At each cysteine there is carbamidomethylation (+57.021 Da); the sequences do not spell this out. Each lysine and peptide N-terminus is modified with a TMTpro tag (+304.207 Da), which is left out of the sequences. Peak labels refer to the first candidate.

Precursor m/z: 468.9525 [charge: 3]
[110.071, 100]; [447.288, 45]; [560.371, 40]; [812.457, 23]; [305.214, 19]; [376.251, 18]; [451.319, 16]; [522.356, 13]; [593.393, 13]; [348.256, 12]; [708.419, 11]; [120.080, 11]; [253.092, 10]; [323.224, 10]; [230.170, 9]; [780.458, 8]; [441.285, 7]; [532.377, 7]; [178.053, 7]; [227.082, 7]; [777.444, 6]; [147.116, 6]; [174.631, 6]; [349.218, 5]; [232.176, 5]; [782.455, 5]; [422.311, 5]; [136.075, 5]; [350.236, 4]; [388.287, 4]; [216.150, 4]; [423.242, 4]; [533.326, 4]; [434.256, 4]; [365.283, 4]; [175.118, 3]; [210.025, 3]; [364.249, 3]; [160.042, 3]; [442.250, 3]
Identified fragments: 451.319 y1, 522.356 y2, 593.393 y3, 708.419 y4, 423.242 y5^2, 376.251 b1, 447.288 b2, 560.371 b3, 349.218 b4^2, 812.457 b5, 442.250 b6^2, 348.256 a1, 532.377 a3, 253.092 int(HD), 110.071 H immonium, 305.214 whole tag
Call: AAIHDAAK
Probability correct: 0.99
PTMs: only the fixed ones
Monoisotopic mass: 1403.8382 Da
Matched intensity: 72%
Backbone bonds with an ion: 7 of 7
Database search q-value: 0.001
Precursor neutral mass: 1403.836 Da
Residues whose order the peaks leave open: none

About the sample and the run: Protein cleavage by trypsin. Data were collected on Orbitrap Exploris 480. Processing: isotope clusters collapsed and converted to charge 1; other peaks left as measured.